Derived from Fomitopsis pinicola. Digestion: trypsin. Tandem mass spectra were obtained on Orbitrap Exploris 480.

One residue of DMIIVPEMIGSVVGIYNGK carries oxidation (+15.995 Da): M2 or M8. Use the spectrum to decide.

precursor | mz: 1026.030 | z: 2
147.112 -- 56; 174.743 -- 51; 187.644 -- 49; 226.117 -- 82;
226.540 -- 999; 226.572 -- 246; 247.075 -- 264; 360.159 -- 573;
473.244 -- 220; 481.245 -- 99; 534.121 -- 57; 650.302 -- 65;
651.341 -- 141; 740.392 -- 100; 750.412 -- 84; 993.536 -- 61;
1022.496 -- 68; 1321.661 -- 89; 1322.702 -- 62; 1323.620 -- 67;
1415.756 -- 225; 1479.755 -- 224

M8 accounts for b2 at 247.075, b3 at 360.159 and y14 at 1479.755, which M2 cannot do. The modification is located at M8, i.e. DMIIVPEM[+15.9949]IGSVVGIYNGK.

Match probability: 0.99
Explained peaks: 147.112 y1, 481.245 y4, 651.341 y6, 750.412 y7, 993.536 y10, 1479.755 y14, 740.392 y14^2+, 247.075 b2, 360.159 b3, 473.244 b4, 1415.756 y14-CH4SO